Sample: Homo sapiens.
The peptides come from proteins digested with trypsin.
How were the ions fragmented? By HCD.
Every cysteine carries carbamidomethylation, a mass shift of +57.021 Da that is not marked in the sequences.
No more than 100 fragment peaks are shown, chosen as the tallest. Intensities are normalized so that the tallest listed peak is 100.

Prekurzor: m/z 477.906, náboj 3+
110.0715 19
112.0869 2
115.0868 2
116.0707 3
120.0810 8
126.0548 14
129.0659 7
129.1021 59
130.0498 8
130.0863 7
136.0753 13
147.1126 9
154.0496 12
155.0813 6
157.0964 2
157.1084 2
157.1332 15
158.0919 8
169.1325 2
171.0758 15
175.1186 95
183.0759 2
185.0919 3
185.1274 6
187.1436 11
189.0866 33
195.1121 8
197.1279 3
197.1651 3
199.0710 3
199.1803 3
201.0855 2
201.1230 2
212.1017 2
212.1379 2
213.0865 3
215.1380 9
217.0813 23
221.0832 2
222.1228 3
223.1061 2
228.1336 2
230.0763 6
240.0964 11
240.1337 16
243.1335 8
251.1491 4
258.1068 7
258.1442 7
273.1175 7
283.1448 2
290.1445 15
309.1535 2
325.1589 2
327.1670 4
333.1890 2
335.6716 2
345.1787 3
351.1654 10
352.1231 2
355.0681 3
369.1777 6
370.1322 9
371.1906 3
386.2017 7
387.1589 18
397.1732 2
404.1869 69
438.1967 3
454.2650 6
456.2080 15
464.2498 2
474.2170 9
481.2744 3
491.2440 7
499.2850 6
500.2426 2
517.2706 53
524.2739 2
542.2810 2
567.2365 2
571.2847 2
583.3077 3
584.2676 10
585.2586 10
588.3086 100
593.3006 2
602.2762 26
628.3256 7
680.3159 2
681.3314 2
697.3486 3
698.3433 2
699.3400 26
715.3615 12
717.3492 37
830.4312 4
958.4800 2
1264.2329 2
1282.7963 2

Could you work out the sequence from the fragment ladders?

Charge 3+ and m/z 477.906 put the neutral mass of the precursor at 1430.696 Da.

y series from the C-terminal end, starting value H2O + H+ (19.018):
y1 175.1186: +156.1008 = R
y2 290.1445: +115.0259 = D
y3 404.1869: +114.0424 = N
y4 517.2706: +113.0837 = L/I
y5 588.3086: +71.0380 = A
y6 717.3492: +129.0406 = perhaps E
y7 830.4312: +113.0820 = L/I
Difference between MH+ and the last y ion: 601.27 = an open gap

b series from the N-terminal end, starting value H+ (1.007):
b2 217.0813: +216.0740 = possibly D + T, or E + S
b3 345.1787: +128.0974 = K
b4 474.2170: +129.0383 = E
b5 602.2762: +128.0592 = Q
b6 715.3615: +113.0853 = L/I

Partial sequence: <216.0740>KEQL<129.0406>ALNDR. Any L could be I.

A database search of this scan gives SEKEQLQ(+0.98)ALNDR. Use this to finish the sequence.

- SE: calculated 216.075, observed 216.0740
- Q(+0.98): calculated 129.043, observed 129.0406
The whole peptide comes to 1430.700 Da, against 1430.696 measured.

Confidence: 0.99
Peaks accounted for:
  175.1186 y1
  290.1445 y2
  404.1869 y3
  517.2706 y4
  588.3086 y5
  717.3492 y6
  830.4312 y7
  217.0813 b2
  345.1787 b3
  474.2170 b4
  602.2762 b5
  715.3615 b6
  157.1084 y1-H2O
  158.0919 y1-NH3
  273.1175 y2-NH3
  387.1589 y3-NH3
  500.2426 y4-NH3
  571.2847 y5-NH3
  699.3400 y6-H2O
  199.0710 b2-H2O
  327.1670 b3-H2O
  456.2080 b4-H2O
  584.2676 b5-H2O
  697.3486 b6-H2O
  189.0866 a2
  157.1332 int. AL-CO
  185.1274 int. AL
  201.0855 int. Q(+0.98)A
  215.1380 int. LQ(+0.98)-CO
  228.1336 int. LN
  230.0763 int. ND
  240.0964 int. EQ-H2O
  240.1337 int. EK-H2O
  243.1335 int. LQ(+0.98)
  258.1068 int. EQ
  258.1442 int. EK
  371.1906 int. EQL
  386.2017 int. KEQ
  499.2850 int. KEQL
  112.0869 R-NH3 immonium